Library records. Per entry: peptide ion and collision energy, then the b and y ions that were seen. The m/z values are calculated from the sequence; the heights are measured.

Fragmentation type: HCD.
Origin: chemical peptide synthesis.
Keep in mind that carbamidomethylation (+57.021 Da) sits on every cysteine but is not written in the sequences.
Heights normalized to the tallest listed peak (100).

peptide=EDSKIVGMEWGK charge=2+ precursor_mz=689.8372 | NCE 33
147.1128 18 y1
204.1343 53 y2
245.0768 10 b2
332.1089 7 b3
390.2136 69 y3
460.2038 11 b4
519.2562 22 y4
524.2864 5 y9^2
567.8024 15 y10^2
573.2878 27 b5
625.3159 4 y11^2
650.2966 10 y5
672.3563 15 b6
707.3181 87 y6
729.3777 1 b7
806.3865 100 y7
860.4182 4 b8
919.4706 62 y8
989.4608 5 b9
1047.5656 6 y9
1134.5975 5 y10
1232.5616 1 b11

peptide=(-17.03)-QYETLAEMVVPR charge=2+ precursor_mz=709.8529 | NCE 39
175.1190 31 y1
272.1717 78 y2
275.1026 34 b2
371.2401 42 y3
404.1452 23 b3
470.3085 17 y4
505.1929 48 b4
601.3490 45 y5
618.2770 11 b5
689.3141 11 b6
730.3916 45 y6
801.4287 100 y7
818.3567 2 b7
914.5128 21 y8
1015.5605 10 y9

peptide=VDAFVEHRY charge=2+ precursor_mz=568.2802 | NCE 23
182.0812 13 y1
215.1026 19 b2
286.1397 29 b3
338.1823 6 y2
352.1797 4 y5^2
425.7140 16 y6^2
433.2082 18 b4
461.2325 100 y7^2
475.2412 23 y3
477.7432 24 b8^2
518.7460 41 y8^2
532.2766 8 b5
604.2838 45 y4
661.3192 5 b6
703.3522 43 y5
798.3781 4 b7
850.4206 23 y6
921.4577 18 y7
1036.4846 9 y8

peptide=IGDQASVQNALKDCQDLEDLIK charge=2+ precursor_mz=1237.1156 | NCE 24
373.2809 25 y3
730.4345 50 y6
1050.9788 50 b19^2
1094.5493 100 y19^2
1107.5208 50 b20^2
1133.5507 25 y9
1164.0629 50 b21^2
1248.5776 25 y10
1340.6804 25 b13
1376.6726 25 y11